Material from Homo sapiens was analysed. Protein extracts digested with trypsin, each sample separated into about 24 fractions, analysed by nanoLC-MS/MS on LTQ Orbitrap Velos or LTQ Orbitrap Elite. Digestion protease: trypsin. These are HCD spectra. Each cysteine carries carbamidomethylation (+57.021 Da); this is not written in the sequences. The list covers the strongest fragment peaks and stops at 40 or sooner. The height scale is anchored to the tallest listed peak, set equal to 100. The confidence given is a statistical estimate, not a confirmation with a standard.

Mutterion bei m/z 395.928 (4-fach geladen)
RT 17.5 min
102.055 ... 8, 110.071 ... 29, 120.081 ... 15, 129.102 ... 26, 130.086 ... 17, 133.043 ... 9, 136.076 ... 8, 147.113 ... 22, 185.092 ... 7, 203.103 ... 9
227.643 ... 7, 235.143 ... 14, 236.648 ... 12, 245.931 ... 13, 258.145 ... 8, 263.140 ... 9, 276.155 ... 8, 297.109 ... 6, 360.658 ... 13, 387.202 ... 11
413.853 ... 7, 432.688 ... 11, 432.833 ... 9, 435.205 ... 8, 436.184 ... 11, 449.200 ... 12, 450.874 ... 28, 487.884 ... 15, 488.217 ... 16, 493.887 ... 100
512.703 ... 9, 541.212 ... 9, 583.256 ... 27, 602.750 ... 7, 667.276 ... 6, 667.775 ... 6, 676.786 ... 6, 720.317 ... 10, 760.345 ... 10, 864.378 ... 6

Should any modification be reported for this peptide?
Nope.

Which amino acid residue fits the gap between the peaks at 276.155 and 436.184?
Spacing 160.029 -> cysteine (C) with carbamidomethylation, residue mass 160.031.

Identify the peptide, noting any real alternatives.
  TERIGCGSHFCEK - 0.99

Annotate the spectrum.
y1 147.11; y2 276.16; y3 436.18; y4 583.26; y5 720.32; y5^2+ 360.66; y7 864.38; y7^2+ 432.69; y8^2+ 512.70; y9^2+ 541.21; y11^3+ 450.87; y12^3+ 493.89; b3 387.20; y1-H2O 129.10; y1-NH3 130.09; y2-H2O 258.15; a2 203.10; Imm-E 102.06; Imm-H 110.07; Imm-F 120.08; Imm-C(cam) 133.04

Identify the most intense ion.
The peak at m/z 493.887 comes from y12^3+, that is, the last 12 residues (ERIGCGSHFCEK), charge 3+.

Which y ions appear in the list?
y1, y2, y3, y4, y5, y7, y8, y9, y11 and y12.